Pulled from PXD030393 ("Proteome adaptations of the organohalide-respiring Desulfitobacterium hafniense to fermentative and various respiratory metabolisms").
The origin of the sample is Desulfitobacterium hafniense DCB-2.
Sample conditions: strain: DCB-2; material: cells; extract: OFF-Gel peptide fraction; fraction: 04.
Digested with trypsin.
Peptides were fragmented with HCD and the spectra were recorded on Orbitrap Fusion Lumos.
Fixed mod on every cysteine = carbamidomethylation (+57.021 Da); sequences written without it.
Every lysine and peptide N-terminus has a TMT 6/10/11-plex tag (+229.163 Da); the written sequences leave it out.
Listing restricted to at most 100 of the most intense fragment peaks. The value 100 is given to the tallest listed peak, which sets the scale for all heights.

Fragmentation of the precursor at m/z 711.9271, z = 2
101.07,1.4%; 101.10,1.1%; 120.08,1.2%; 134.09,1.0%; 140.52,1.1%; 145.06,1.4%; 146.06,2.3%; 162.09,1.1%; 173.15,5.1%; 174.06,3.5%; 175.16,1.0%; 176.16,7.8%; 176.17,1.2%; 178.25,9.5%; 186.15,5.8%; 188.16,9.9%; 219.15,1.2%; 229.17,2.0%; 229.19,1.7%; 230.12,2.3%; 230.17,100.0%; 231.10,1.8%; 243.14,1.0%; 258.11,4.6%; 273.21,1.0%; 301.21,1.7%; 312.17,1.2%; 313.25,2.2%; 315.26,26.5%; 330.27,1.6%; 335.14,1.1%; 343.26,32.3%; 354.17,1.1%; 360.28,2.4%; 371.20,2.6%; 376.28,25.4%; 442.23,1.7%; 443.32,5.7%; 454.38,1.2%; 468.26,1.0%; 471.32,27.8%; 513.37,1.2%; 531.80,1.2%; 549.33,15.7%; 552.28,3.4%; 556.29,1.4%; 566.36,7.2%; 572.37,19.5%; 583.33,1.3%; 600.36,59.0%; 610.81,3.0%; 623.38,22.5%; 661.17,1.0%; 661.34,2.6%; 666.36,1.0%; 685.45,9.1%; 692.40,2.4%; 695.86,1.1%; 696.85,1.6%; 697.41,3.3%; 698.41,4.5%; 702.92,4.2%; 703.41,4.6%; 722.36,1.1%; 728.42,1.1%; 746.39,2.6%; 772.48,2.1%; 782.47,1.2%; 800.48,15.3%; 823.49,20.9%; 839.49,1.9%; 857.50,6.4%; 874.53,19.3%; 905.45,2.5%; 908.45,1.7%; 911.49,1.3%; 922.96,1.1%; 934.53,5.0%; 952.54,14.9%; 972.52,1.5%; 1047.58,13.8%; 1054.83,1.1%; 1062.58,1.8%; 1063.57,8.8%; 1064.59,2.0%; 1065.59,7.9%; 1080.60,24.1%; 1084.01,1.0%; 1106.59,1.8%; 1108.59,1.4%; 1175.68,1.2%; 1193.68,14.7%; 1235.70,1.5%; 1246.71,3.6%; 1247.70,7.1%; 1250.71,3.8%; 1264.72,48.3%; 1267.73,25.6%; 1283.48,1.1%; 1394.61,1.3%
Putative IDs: {"LQEISGW[+3.9949]K": 0.90}
Monoisotopic mass: 1421.8284 Da
Mass error: +7.9 ppm
Share of listed intensity explained: 65%
Backbone bonds with an ion: 6 of 7
From protein: CO dehydrogenase/acetyl-CoA synthase delta subunit, TIM barrel (Dhaf_2796, B8FXA1)
Position in protein: 415-422
Organism: Desulfitobacterium hafniense
Measured neutral mass: 1421.840 Da
Peaks accounted for:
101.07	imm(Q)
145.06	internal SG
230.12	internal QE-CO
230.17	whole tag
243.14	internal EI
258.11	internal QE
315.26	a1
335.14	internal SGW[+3.9949]
343.26	b1
371.20	internal QEI
376.28	y1
443.32	a2
468.26	y6-NH3 2+
471.32	b2
531.80	y7-H2O 2+
549.33	y2-NH3
566.36	y2
572.37	a3
583.33	b3-NH3
600.36	b3
623.38	y3
692.40	y4-H2O
702.92	prec-H2O 2+
703.41	prec-NH3 2+
772.48	a5
782.47	b5-H2O
800.48	b5
823.49	y5
839.49	b6-H2O
857.50	b6
934.53	y6-H2O
952.54	y6
1047.58	b7
1062.58	y7-H2O
1063.57	y7-NH3
1080.60	y7